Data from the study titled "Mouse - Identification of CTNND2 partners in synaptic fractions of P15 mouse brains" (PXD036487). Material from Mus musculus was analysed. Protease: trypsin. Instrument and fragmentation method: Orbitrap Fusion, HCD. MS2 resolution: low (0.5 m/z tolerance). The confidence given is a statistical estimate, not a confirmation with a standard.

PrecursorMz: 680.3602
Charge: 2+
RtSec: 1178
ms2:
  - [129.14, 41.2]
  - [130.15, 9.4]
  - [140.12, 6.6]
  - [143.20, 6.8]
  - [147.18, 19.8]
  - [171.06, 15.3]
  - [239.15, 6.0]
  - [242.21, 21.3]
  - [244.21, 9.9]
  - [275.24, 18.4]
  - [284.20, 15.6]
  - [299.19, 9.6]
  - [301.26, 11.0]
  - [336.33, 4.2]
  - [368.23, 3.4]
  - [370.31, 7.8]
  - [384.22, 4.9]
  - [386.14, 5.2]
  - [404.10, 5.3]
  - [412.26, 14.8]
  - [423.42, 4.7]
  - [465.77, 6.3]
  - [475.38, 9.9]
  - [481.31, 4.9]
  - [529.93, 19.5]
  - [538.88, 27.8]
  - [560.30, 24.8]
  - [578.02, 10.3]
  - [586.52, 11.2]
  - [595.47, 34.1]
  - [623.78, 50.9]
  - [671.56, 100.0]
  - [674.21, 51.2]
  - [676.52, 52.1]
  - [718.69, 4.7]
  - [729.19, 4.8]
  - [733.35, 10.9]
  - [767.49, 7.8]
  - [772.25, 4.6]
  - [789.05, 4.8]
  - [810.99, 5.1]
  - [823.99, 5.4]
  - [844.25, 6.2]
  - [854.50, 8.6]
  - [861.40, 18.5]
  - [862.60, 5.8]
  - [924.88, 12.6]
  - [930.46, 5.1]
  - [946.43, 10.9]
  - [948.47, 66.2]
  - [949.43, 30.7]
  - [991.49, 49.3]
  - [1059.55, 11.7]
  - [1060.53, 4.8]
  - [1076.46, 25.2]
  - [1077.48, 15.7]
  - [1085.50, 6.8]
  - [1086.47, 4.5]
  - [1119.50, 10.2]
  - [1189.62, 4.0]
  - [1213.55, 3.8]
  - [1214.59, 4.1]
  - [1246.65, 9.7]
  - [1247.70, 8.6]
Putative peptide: IGLQSQEEAEKK, very high, 99%
Elemental formula: C57H98N16O22 | Calculated mass: 1358.7042 Da | Share of listed intensity explained: 62% | Backbone bonds with an ion: 9 of 11 | Source protein: NHS-like protein 2 (Nhsl2, B1AXH1) | Protein positions: 979-990 | Measured neutral mass: 1358.706 Da | Stretches of unproven order: A9-E10
Ions assigned:
  147.18 y1
  275.24 y2
  475.38 y4
  733.35 y6
  861.40 y7
  948.47 y8
  1076.46 y9
  538.88 y9 2+
  1189.62 y10
  595.47 y10 2+
  1246.65 y11
  623.78 y11 2+
  171.06 b2
  284.20 b3
  412.26 b4
  1085.50 b10
  1213.55 b11
  129.14 y1-H2O
  930.46 y8-H2O
  465.77 y8-H2O 2+
  1059.55 y9-NH3
  529.93 y9-H2O 2+
  586.52 y10-H2O 2+
  481.31 b5-H2O
  143.20 a2
  384.22 a4
  671.56 precursor-H2O 2+
  862.60 y7 isotope
  949.43 y8 isotope
  1060.53 y9-NH3 isotope
  1077.48 y9 isotope
  1086.47 b10 isotope
  1247.70 y11 isotope